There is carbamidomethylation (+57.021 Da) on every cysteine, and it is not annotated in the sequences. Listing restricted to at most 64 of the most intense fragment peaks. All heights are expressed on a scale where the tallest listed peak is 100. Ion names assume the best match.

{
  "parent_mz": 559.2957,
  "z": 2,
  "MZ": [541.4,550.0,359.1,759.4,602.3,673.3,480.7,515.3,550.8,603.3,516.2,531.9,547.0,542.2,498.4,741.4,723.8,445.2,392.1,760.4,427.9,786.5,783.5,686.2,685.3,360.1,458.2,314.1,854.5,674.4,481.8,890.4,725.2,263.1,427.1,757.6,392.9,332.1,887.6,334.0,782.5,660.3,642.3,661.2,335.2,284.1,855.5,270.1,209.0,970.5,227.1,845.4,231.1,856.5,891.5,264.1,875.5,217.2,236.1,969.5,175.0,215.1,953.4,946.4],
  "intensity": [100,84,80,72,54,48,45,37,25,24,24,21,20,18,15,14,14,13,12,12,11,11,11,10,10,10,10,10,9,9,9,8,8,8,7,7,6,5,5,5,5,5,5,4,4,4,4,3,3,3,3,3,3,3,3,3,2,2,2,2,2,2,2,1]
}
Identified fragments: 175.0 y(1) +R; 359.1 y(3) +PS; 458.2 y(4) +V; 515.3 y(5) +G; 602.3 y(6) +S; 673.3 y(7) +A; 786.5 y(8) +L; 887.6 y(9) +T; 231.1 b(2) +(ac)-TS; 332.1 b(3) +T; 445.2 b(4) +L; 603.3 b(6) +AS; 660.3 b(7) +G; 759.4 b(8) +V; 314.1 b(3)-H2O; 427.1 b(4)-H2O; 642.3 b(7)-H2O; 741.4 b(8)-H2O; 550.0 parent-H2O++; 360.1 y(3) 13C; 674.4 y(7) 13C; 760.4 b(8) 13C
Candidate peptides:
  (ac)-TSTLASGVPSR 85%
PTMs: acetylation on the N-terminus; Chemical formula: C46H80N14O18; Calculated mass: 1116.5775 Da; Intensity explained: 53%; Bonds covered: 8 of 10; Neutral mass: 1116.577 Da; Order taken from the database: T1-S2, P9-S10

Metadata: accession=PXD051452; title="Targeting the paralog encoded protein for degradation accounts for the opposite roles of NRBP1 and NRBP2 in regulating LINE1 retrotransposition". Source species: Homo sapiens. The peptides result from digestion with trypsin. Fragment m/z values are accurate only to about 0.5.